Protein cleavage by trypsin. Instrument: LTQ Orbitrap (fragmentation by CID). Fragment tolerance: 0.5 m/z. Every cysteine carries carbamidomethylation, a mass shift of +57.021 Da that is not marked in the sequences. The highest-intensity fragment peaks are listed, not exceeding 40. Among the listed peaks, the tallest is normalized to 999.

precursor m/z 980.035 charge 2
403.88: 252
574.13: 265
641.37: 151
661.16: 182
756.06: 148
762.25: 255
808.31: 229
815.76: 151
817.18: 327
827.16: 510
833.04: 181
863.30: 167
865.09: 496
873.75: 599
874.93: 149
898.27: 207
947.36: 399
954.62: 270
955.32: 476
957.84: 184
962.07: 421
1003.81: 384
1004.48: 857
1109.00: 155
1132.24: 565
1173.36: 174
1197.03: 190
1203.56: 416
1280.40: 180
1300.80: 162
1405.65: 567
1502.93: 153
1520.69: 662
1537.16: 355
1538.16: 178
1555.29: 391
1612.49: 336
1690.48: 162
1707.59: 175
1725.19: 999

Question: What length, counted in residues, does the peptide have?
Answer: The peptide is 20 residues long.

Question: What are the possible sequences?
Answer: VLLIDSDAQGNATSGLGISK - 99%

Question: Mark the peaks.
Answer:
* 1004.48 = y11
* 1520.69 = y16
* 873.75 = y18^2
* 1405.65 = y15
* 1132.24 = y12
* 827.16 = b8
* 955.32 = b9
* 1203.56 = y13
* 947.36 = y10
* 1612.49 = b17
* 817.18 = y17^2
* 574.13 = y6
* 762.25 = y8
* 403.88 = y4
* 808.31 = y17-H2O^2
* 661.16 = y7
* 833.04 = y9
* 1280.40 = b13-H2O
* 1707.59 = b18-H2O
* 641.37 = b6
* 756.06 = b7

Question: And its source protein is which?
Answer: Sporulation initiation inhibitor protein Soj (C8U37_11312, A0A2T5IIF2), residues 34 to 53.

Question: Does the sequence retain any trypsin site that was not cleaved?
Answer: No.

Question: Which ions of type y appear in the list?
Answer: y4, y6, y7, y8, y9, y10, y11, y12, y13, y15, y16, y17 and y18.